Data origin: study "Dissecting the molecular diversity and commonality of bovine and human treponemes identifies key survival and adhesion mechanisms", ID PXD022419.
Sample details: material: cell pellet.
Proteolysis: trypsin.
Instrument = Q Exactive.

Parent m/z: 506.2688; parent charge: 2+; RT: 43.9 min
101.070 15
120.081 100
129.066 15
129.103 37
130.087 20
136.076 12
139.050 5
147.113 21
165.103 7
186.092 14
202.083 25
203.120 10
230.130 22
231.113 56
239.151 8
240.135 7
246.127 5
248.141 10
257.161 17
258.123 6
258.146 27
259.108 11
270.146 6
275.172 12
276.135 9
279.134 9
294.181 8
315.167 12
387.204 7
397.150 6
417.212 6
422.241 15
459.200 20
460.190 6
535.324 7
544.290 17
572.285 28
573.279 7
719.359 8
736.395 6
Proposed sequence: QFSNLFQK
Match probability: 99%
Mods: none | Chemical formula: C47H70N12O13 | Precursor mass error: +4.5 ppm | Explained intensity: 63% | Bonds covered: 5 of 7 | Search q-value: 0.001 | From protein: Small ribosomal subunit protein uS4 (rpsD, A0AA87NLE2) | Location: 70-77 | Measured neutral mass: 1010.523 Da | Residues the ladder does not order: Q1-F2, S3-N4
Peaks accounted for: {"y1": 147.113, "y2": 275.172, "y3": 422.241, "y4": 535.324, "y6": 736.395, "b2": 276.135, "y1-H2O": 129.103, "y1-NH3": 130.087, "y2-H2O": 257.161, "y2-NH3": 258.146, "b2-H2O": 258.123, "b2-NH3": 259.108, "b4-H2O": 459.200, "b5-H2O": 572.285, "b6-H2O": 719.359, "a1": 101.070, "a2": 248.141, "int. SN": 202.083, "int. SNL": 315.167, "imm. F": 120.081}